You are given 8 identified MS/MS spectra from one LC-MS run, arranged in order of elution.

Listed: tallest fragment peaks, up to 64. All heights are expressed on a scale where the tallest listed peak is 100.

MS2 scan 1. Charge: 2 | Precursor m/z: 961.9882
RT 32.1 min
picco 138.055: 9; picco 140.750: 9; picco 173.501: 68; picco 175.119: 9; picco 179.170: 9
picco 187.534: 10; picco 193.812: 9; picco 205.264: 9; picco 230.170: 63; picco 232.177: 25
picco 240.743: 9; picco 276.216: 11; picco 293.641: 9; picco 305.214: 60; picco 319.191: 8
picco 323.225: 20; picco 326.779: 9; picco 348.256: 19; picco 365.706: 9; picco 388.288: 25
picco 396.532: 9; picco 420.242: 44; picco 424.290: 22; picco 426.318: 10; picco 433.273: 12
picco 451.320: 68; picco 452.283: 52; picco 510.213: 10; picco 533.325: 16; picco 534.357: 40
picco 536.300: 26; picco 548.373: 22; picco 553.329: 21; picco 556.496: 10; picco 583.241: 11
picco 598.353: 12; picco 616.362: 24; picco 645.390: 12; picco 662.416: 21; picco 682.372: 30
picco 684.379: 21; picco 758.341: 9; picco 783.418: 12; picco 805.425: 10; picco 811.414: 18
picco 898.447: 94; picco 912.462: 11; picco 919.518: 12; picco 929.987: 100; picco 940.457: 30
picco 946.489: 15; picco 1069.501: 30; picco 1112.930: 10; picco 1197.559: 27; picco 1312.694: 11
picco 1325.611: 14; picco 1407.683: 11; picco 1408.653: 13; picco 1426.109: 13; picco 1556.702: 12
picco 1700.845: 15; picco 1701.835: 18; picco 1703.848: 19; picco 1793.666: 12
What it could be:
* (+304.21)-FTEEEEQQM(+15.99)K(+304.21) (confidence 99%)
Formula: C70[13C]14H133N15[15N]4O29S
Mass error: +1.6 ppm
Matched peaks: precursor-CH4SO++ at 929.987; y1 at 451.320; tag ion at 305.214; b1 at 452.283; y2-CH4SO at 534.357; b6 at 1069.501; b5 at 940.457; b3 at 682.372; b7 at 1197.559; a1 at 424.290; y3-CH4SO at 662.416; b2 at 553.329; b4 at 811.414; b8 at 1325.611; b9-CH4SO at 1408.653; y2 at 598.353; y5-CH4SO at 919.518; a4 at 783.418; y9-CH4SO at 1407.683; a5 at 912.462

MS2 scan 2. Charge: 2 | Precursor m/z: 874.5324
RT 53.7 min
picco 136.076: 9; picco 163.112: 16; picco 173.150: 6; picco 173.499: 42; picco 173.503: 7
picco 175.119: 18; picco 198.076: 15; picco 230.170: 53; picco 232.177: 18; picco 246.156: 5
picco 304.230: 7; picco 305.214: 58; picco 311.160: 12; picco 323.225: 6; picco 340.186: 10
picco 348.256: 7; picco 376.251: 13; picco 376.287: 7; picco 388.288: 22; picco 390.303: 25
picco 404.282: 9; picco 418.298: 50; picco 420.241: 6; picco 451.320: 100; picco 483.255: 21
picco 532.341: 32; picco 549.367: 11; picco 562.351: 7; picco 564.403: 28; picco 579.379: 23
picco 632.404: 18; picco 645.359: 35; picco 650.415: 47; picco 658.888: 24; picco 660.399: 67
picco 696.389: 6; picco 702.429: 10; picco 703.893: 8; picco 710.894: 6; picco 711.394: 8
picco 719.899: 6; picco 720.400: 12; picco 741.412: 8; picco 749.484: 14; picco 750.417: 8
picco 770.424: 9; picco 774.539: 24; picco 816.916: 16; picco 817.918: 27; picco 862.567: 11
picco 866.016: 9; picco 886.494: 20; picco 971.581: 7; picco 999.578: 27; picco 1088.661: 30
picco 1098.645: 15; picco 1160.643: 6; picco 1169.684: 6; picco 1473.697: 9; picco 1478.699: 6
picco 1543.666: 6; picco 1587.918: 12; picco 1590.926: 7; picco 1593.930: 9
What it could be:
* (+304.21)-LNQPELVAQK(+304.21) (confidence 99%)
Formula: C66[13C]14H136N16[15N]4O22
Mass error: +0.8 ppm
Matched peaks: y1 at 451.320; b3 at 660.399; tag ion at 305.214; b1 at 418.298; y3 at 650.415; b2 at 532.341; y7 at 1088.661; b6 at 999.578; a1 at 390.303; y2 at 579.379; b5 at 886.494; a3 at 632.404; b7 at 1098.645; y4 at 749.484; y5 at 862.567; int(PEL) at 340.186; precursor-NH3++ at 866.016; a6 at 971.581; y2-NH3 at 562.351; b8 at 1169.684

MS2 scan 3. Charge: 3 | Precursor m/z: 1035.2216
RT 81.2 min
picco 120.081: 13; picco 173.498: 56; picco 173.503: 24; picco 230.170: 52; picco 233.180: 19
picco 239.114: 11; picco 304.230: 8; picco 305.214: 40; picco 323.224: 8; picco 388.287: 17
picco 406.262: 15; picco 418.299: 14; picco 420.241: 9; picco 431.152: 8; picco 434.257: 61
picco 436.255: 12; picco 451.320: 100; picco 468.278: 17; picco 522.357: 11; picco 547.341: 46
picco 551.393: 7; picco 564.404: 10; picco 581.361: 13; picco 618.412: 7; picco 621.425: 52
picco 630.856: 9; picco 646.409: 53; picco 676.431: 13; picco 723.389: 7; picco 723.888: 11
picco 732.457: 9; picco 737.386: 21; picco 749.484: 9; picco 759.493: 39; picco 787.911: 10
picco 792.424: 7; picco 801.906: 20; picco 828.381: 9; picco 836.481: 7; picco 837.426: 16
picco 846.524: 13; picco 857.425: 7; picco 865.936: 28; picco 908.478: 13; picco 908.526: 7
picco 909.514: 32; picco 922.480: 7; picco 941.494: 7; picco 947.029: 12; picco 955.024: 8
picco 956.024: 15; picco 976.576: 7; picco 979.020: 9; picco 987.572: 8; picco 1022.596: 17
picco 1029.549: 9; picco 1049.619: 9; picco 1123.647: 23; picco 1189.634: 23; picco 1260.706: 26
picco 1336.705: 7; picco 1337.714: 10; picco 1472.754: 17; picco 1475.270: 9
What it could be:
* (+304.21)-ELVLSNNDFHEAGIHTLC(+57.02)QGLK(+304.21) (confidence 99%)
Formula: C124[13C]14H221N33[15N]4O41S
Mass error: +0.4 ppm
Matched peaks: y1 at 451.320; b1 at 434.257; b3 at 646.409; y3 at 621.425; b2 at 547.341; tag ion at 305.214; b4 at 759.493; y5 at 909.514; b13++ at 865.936; y8 at 1260.706; y7 at 1123.647; b8 at 1189.634; b10++ at 737.386; b11++ at 801.906; y6 at 1022.596; b12++ at 837.426; a1 at 406.262; immonium F at 120.081; b5 at 846.524; int(HT) at 239.114; y2 at 564.404; b9 isotope at 1337.714; y8++ at 630.856; y4 at 749.484; precursor-NH3+++ at 1029.549; y4-NH3 at 732.457; int(SNND) at 431.152; b13-NH3++ at 857.425; b14++ at 922.480; a3 at 618.412; b9 at 1336.705

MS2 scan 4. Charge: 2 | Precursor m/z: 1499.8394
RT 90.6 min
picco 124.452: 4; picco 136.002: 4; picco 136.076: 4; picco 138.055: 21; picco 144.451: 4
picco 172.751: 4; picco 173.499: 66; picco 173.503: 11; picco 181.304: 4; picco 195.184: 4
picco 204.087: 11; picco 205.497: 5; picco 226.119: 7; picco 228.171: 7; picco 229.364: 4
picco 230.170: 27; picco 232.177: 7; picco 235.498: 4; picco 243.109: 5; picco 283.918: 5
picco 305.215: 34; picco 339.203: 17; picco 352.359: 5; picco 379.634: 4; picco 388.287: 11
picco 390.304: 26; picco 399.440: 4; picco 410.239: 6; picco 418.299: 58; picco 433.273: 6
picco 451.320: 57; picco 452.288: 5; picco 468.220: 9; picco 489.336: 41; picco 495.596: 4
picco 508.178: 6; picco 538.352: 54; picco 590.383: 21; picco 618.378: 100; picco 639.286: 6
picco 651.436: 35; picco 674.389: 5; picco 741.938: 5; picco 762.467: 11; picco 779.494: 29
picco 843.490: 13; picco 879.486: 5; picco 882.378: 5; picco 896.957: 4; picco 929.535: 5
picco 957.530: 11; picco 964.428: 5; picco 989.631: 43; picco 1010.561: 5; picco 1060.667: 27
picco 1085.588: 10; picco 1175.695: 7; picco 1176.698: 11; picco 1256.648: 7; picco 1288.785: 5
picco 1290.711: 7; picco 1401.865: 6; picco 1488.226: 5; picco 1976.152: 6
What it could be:
* (+304.21)-LAEPQNQGNNQVLLDAPIQLSK(+304.21) (confidence 99%)
Formula: C119[13C]14H222N32[15N]4O41
Mass error: -3.4 ppm
Matched peaks: b3 at 618.378; b1 at 418.299; y1 at 451.320; y2 at 538.352; y6 at 989.631; b2 at 489.336; y3 at 651.436; tag ion at 305.215; y4 at 779.494; y7 at 1060.667; a1 at 390.304; a3 at 590.383; int(PIQ) at 339.203; b5 at 843.490; b6 at 957.530; y4-NH3 at 762.467; b7 at 1085.588; int(PQNQ) at 468.220; int(PQ) at 226.119; y8 at 1175.695; b9 at 1256.648; int(PQNQGN) at 639.286; y10 at 1401.865; int(APIQ) at 410.239; a6 at 929.535; int(QN) at 243.109; y9 at 1288.785; int(PIQL) at 452.288

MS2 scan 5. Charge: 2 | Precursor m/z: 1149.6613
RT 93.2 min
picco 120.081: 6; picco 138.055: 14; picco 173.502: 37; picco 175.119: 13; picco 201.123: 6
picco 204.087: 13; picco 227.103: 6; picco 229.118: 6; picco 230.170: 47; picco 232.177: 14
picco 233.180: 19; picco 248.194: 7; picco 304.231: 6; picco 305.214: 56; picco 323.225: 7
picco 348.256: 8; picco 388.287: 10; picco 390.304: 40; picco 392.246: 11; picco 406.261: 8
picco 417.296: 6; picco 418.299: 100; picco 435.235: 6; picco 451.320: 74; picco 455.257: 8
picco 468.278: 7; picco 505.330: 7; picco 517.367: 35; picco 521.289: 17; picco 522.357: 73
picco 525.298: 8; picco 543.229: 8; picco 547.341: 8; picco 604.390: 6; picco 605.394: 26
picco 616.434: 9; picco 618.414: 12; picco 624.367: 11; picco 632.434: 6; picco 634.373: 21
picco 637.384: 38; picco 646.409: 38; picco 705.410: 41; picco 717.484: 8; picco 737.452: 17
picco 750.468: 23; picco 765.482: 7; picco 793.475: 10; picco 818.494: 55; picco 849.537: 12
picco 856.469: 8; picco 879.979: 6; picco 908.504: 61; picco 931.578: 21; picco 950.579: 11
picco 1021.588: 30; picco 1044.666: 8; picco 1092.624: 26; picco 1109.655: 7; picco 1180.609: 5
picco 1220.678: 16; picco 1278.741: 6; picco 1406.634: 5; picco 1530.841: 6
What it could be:
* (+304.21)-IVEFDLAQQTVIDAK(+304.21) (confidence 99%)
Formula: C92[13C]14H174N20[15N]4O31
Mass error: -2.1 ppm
Matched peaks: b1 at 418.299; y1 at 451.320; y2 at 522.357; b5 at 908.504; tag ion at 305.214; a1 at 390.304; b3 at 646.409; y3 at 637.384; b2 at 517.367; b6 at 1021.588; b7 at 1092.624; y4 at 750.468; b8 at 1220.678; a3 at 618.414; y5 at 849.537; y6 at 950.579; b4 at 793.475; a4 at 765.482; y2-NH3 at 505.330; b11-H2O at 1530.841; int(VE) at 229.118; immonium F at 120.081; int(TV) at 201.123

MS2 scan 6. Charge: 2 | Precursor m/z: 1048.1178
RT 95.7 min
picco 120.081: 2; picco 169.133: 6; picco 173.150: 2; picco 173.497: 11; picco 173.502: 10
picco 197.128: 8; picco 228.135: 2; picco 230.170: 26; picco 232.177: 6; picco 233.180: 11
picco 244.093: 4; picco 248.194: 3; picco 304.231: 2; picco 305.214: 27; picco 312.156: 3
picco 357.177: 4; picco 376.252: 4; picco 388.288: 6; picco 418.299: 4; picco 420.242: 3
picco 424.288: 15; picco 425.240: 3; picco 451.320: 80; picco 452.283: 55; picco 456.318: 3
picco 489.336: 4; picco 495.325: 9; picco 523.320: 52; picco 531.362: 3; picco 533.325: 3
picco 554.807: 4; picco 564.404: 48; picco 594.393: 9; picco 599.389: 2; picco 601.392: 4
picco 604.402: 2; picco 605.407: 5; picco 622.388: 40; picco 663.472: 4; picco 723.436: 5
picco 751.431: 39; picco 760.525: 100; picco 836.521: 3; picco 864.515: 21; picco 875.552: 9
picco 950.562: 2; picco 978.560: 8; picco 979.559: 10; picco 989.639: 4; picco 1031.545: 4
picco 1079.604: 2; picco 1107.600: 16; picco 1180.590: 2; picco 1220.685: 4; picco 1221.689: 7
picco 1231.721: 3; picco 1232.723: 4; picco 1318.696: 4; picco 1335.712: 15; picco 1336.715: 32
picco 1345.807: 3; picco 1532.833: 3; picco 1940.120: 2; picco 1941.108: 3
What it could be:
* (+304.21)-FAVELNELDPVLK(+304.21) (confidence 99%)
Formula: C85[13C]14H161N17[15N]4O27
Mass error: -0.5 ppm
Matched peaks: y4 at 760.525; y1 at 451.320; b1 at 452.283; b2 at 523.320; y2 at 564.404; b3 at 622.388; b4 at 751.431; tag ion at 305.214; b5 at 864.515; b7 at 1107.600; b9 at 1335.712; a1 at 424.288; b6 isotope at 979.559; a2 at 495.325; a3 at 594.393; y5 at 875.552; b6 at 978.560; int(PV) at 197.128; int(PV-CO) at 169.133; a4 at 723.436; int(ELN) at 357.177; y3 at 663.472; y8 isotope at 1232.723; int(NE) at 244.093; b8 at 1220.685; b9-NH3 at 1318.696; y8 at 1231.721; a5 at 836.521; int(LDPV) at 425.240; int(DPV) at 312.156; a7 at 1079.604; int(LN) at 228.135; a6 at 950.562; immonium F at 120.081

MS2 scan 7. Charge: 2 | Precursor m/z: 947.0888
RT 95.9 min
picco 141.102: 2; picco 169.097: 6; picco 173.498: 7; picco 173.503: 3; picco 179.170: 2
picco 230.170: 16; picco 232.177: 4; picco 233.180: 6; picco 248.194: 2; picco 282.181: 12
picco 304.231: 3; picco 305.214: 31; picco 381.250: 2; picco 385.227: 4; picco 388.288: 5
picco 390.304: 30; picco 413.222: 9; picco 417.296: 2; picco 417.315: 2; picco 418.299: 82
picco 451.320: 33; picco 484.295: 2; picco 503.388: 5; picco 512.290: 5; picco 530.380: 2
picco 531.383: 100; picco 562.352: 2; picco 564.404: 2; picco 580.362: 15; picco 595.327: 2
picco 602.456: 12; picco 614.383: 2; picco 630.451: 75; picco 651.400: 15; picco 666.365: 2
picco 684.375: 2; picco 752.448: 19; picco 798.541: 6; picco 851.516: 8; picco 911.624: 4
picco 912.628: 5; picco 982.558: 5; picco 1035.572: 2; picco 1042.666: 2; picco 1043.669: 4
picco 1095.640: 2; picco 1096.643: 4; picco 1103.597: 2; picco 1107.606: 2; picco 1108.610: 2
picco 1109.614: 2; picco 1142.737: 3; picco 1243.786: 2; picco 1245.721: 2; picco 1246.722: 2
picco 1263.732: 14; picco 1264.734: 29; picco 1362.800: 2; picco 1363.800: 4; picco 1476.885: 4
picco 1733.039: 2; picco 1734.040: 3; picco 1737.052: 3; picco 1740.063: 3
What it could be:
* (+304.21)-ILVPALMVTAEK(+304.21) (confidence 99%)
Formula: C75[13C]14H155N15[15N]4O22S
Mass error: -1.9 ppm
Matched peaks: b2 at 531.383; b1 at 418.299; b3 at 630.451; y1 at 451.320; tag ion at 305.214; a1 at 390.304; y4 at 752.448; y3 at 651.400; y2 at 580.362; y9 at 1263.732; a3 at 602.456; int(PAL) at 282.181; int(PALM) at 413.222; y5 at 851.516; b5 at 798.541; int(PA) at 169.097; y6 at 982.558; a2 at 503.388; int(PALMV) at 512.290; b6 at 911.624; b7 at 1042.666; y9-H2O isotope at 1246.722; int(PA-CO) at 141.102; int(LVPA) at 381.250; y7 at 1095.640; y2-H2O at 562.352; y9-H2O at 1245.721; y10 at 1362.800

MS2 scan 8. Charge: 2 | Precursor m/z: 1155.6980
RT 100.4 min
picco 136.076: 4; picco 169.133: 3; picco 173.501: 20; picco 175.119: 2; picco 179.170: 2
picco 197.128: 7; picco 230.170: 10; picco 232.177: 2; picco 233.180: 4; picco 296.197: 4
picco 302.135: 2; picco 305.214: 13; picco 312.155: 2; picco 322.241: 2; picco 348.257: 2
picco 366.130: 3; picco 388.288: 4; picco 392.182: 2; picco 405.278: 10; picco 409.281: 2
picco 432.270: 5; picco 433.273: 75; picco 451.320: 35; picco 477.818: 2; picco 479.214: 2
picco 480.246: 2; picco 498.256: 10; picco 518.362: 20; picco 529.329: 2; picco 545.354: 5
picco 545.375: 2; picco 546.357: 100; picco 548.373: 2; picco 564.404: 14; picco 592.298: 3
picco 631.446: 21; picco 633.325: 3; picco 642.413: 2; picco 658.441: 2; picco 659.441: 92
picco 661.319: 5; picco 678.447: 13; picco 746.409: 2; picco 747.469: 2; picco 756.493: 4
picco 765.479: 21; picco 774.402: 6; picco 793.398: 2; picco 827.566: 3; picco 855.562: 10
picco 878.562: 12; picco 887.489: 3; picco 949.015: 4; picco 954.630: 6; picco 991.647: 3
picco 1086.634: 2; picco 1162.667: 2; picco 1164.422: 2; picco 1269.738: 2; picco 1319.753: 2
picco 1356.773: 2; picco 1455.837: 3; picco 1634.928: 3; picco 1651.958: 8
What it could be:
* (+304.21)-QLIPVVSDYLLSNLK(+304.21) (confidence 99%)
Formula: C95[13C]14H182N20[15N]4O29
Mass error: -1.8 ppm
Matched peaks: b2 at 546.357; b3 at 659.441; b1 at 433.273; y1 at 451.320; y4 at 765.479; a3 at 631.446; a2 at 518.362; y2 at 564.404; y3 at 678.447; tag ion at 305.214; y5 at 878.562; a1 at 405.278; int(PVVSD) at 498.256; b5 at 855.562; y12 at 1651.958; int(PV) at 197.128; b6 at 954.630; int(PVVSDY) at 661.319; int(PVV) at 296.197; immonium Y at 136.076; b4 at 756.493; y6 at 991.647; a5 at 827.566; y10 at 1455.837; int(PV-CO) at 169.133; int(SDY) at 366.130; y12-NH3 at 1634.928; y8 at 1269.738; y9 at 1356.773; y4-H2O at 747.469; int(SDYL) at 479.214; b9 at 1319.753; b3-NH3 at 642.413; int(IPVV) at 409.281; int(VSD) at 302.135; b2-NH3 at 529.329; int(DYL) at 392.182

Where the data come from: Biological source: Rattus norvegicus. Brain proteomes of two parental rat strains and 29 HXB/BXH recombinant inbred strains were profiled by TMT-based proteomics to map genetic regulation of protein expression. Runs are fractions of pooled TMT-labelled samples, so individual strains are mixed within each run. The sample: material: whole brain. The protease used was trypsin. Precursors were fragmented using HCD; instrument: Orbitrap Fusion.